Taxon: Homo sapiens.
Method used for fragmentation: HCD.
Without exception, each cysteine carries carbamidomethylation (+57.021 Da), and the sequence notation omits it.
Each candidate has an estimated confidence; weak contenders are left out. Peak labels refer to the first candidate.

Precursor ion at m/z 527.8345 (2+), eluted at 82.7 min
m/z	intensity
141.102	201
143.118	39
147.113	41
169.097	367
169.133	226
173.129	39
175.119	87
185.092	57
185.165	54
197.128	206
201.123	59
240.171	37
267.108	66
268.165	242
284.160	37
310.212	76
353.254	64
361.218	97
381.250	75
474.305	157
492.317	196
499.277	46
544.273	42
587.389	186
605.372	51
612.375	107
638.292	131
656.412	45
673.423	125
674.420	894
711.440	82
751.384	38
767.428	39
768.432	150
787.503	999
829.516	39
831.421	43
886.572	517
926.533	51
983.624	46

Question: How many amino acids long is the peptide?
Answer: Residues: 10.

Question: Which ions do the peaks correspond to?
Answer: y1 175.12; y3 361.22; y4 474.31; y5 587.39; y6 674.42; y7 787.50; y8 886.57; y9 983.62; y9^2+ 492.32; b2 169.10; b3 268.17; b4 381.25; y6-H2O 656.41; a2 141.10; a3 240.17; a4 353.25; internal PV-CO 169.13; internal LS-CO 173.13; internal PV 197.13; internal LS 201.12; internal PVL 310.21

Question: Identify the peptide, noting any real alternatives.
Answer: APVLSLLSVR (high)

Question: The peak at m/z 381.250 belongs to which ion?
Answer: The ion b4 gives the peak at m/z 381.250; it corresponds to the first 4 residues (APVL), charge 1+.

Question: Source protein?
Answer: Proteasomal ATPase-associated factor 1 (PAAF1, Q9BRP4), residues 323 to 332.